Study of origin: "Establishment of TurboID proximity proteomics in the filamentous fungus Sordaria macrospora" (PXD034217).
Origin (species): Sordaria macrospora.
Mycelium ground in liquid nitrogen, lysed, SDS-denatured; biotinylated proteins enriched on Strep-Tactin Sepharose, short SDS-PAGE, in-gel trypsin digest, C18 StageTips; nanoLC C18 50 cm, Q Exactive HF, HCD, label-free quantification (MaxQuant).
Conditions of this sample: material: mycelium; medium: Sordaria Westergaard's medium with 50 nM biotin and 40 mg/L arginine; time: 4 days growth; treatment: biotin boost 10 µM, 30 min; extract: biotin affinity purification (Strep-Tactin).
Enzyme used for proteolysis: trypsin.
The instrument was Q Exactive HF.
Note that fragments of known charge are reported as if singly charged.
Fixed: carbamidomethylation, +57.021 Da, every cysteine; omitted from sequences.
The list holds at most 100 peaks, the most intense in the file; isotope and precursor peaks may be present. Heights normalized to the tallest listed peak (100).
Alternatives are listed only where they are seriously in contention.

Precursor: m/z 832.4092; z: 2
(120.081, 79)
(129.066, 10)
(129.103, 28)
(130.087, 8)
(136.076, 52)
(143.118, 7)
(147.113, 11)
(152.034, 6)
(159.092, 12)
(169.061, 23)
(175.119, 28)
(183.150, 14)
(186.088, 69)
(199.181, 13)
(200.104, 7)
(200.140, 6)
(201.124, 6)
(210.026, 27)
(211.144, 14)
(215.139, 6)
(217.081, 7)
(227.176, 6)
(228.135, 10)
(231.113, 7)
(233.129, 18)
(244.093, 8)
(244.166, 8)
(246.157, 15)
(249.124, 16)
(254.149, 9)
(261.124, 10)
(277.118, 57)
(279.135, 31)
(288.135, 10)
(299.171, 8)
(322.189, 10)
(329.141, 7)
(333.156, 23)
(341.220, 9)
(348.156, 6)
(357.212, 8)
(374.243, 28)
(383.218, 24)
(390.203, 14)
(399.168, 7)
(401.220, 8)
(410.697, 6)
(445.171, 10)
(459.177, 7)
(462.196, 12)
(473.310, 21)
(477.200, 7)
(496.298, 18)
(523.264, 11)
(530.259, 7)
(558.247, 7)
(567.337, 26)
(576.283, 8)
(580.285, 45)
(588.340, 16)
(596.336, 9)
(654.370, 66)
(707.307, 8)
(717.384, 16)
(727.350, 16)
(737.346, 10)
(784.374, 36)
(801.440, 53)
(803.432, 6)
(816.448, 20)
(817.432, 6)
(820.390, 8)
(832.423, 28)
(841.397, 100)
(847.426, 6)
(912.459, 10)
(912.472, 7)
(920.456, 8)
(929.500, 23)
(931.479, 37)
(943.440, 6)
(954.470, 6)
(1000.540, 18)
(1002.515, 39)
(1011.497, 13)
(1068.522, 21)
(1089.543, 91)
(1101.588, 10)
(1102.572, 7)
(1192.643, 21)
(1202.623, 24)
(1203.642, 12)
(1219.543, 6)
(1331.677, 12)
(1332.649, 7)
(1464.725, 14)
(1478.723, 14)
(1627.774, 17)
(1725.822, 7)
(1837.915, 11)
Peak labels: 147.113 [y1 +K] | 374.243 [y3 +NL] | 473.310 [y4 +V] | 588.340 [y5 +D] | 717.384 [y6 +E] | 816.448 [y7 +V] | 931.479 [y8 +D] | 1002.515 [y9 +A] | 1089.543 [y10 +S] | 1202.623 [y11 +L] | 1331.677 [y12 +E] | 1478.723 [y13 +F] | 186.088 [b2 +GQ] | 333.156 [b3 +F] | 462.196 [b4 +E] | 129.103 [y1-H2O] | 130.087 [y1-NH3] | 357.212 [y3-NH3] | 169.061 [b2-NH3] | 445.171 [b4-NH3] | 558.247 [b5-NH3] | 390.203 [FEL internal] | 120.081 [immonium F]
Best match: GQFELSADVEDVNLK [very strong, 99%]
Molecular formula: C72H114N18O27; Theoretical neutral mass: 1662.8101 Da; Mass error: -3.7 ppm; Matched intensity: 34%; Backbone bonds with an ion: 12 of 14; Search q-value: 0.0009; From protein: Aspartate--tRNA ligase, cytoplasmic (SMACR_00193, A0A8S9A0Y6); Position in protein: 87-101; Neutral mass: 1662.804 Da